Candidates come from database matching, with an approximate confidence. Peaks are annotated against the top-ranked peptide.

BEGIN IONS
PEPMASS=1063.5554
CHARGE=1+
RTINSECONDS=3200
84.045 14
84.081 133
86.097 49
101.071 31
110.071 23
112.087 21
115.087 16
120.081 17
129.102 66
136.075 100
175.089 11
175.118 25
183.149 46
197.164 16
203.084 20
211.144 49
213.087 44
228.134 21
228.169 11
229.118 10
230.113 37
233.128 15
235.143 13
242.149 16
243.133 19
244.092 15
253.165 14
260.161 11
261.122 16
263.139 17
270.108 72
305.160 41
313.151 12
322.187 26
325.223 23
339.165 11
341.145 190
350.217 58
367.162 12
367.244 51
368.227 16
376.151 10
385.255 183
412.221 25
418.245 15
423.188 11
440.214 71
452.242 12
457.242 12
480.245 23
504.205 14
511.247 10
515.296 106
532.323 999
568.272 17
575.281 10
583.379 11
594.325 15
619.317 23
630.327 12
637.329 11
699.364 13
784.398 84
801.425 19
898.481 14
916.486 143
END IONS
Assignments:
322.187 y2
532.323 y4
801.425 y7
263.139 b2
898.481 b8
515.296 y4-NH3
630.327 y5-NH3
784.398 y7-NH3
235.143 a2
183.149 internal-PL-CO
211.144 internal-PL
213.087 internal-DP
233.128 internal-YP-CO
261.122 internal-YP
270.108 internal-PGD
367.162 internal-PGDP
367.244 internal-PLR
480.245 internal-PGDPL
86.097 immonium L/I
112.087 immonium R-NH3
120.081 immonium F
136.075 immonium Y
Call: VYPGDPLRF
How sure: 99%
Competing matches: nothing close
Modifications: none
Mass error: -1.6 ppm
Share of listed intensity explained: 55%
Protein match: tRNA-splicing endonuclease subunit Sen34 (TSEN34, Q9BSV6)
Location: 246-254
Stretches of unproven order: V1-Y2, P3-D5, P6-L7

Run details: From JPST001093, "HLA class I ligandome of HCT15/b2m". Sample origin: Homo sapiens. The peptides were analyzed without enzymatic digestion. Instrument | Q Exactive.